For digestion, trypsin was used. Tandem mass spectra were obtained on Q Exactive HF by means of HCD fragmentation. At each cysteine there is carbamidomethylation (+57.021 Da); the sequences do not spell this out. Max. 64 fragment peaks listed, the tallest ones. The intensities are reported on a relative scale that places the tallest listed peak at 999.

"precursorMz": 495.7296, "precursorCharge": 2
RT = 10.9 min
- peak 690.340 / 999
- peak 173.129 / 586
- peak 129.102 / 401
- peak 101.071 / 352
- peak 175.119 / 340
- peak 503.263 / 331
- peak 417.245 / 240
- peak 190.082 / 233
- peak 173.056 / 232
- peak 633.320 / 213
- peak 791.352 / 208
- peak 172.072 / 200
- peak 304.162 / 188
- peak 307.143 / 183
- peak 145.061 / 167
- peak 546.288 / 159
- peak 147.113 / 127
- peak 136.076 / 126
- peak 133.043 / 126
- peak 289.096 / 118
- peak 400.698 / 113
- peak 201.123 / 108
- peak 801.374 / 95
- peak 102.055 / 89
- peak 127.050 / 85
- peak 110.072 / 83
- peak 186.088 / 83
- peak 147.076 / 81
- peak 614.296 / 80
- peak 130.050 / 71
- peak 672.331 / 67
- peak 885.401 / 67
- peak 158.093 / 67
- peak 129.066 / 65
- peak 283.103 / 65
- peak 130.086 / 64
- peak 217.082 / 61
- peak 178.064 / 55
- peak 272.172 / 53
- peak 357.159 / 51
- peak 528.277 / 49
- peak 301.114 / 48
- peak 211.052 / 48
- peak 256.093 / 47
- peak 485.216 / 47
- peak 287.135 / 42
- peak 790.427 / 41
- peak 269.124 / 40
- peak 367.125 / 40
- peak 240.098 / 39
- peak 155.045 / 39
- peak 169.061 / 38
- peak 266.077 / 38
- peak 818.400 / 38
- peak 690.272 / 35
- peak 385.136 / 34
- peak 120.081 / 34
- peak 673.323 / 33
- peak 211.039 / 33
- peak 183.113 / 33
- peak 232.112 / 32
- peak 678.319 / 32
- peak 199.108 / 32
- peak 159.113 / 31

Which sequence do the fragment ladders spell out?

Charge 2+ and m/z 495.7296 put the neutral mass of the precursor at 989.445 Da.

y ions read from the C-terminal end; the starting point is water plus a proton (19.018):
y1 175.119: +156.101 = R
y2 304.162: +129.043 = E
y3 417.245: +113.083 = L/I
y4 546.288: +129.043 = E
y5 633.320: +87.032 = S
y6 690.340: +57.020 = G
y7 818.400: +128.060 = Q
MH+ minus the last y ion: 172.05 = a gap consistent with D + G

Stepping through the b ions from the N-terminus, beginning from a proton (1.007):
b2 173.056: +172.049 = a gap consistent with D + G
b3 301.114: +128.058 = Q

The steps fix (172.049 Da)QGSELER, where a mass stands for residues that they leave open. L is written for L/I.

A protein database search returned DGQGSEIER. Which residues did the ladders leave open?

172.049 Da is DG, whose residues add up to 172.048.
Peptide mass: 989.441 Da (calculated).

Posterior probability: 99%
Ion assignments: {"175.12": "y1+", "304.16": "y2+", "417.25": "y3+", "546.29": "y4+", "633.32": "y5+", "690.34": "y6+", "818.40": "y7+", "173.06": "b2+", "301.11": "b3+", "158.09": "y1-NH3+", "287.14": "y2-NH3+", "528.28": "y4-H2O+", "672.33": "y6-H2O+", "801.37": "y7-NH3+", "400.70": "y7-H2O++", "155.05": "b2-H2O+", "283.10": "b3-H2O+", "145.06": "a2+", "186.09": "internal GQ", "217.08": "internal SE", "101.07": "Imm-Q", "102.06": "Imm-E"}